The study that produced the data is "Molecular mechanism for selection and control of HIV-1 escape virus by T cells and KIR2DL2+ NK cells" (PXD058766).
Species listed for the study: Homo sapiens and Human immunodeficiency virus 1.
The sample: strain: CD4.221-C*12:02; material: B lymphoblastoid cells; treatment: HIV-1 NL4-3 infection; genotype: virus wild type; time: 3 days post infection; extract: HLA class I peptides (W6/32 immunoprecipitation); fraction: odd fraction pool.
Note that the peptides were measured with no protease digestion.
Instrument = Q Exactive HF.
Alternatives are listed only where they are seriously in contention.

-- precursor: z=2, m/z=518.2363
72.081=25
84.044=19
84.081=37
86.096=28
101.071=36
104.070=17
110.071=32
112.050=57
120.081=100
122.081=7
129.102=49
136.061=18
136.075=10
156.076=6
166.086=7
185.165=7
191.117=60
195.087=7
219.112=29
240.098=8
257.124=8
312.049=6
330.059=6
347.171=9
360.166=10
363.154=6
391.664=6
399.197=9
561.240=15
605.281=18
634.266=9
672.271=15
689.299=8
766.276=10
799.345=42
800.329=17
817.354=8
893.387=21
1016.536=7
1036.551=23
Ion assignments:
- y1, 166.086
- y3, 360.166
- y5, 561.240
- y6, 689.299
- y7, 817.354
- b2, 219.112
- b3, 347.171
- y6-NH3, 672.271
- y7-H2O, 799.345
- y7-NH3, 800.329
- a2, 191.117
- internal GH, 195.087
- internal QQ, 257.124
- immonium Q-NH3, 84.044
- immonium Q, 101.071
- immonium H, 110.071
- immonium F, 120.081
Candidates, best first: {"FAQQNSGHF": "99%"}
Modifications: none
Theoretical neutral mass: 1034.4570 Da
Intensity explained: 52%
Cleavages seen: 5 of 8
Organism: Homo sapiens
Order not fixed by the main ion series: F1-A2, N5-S6, G7-H8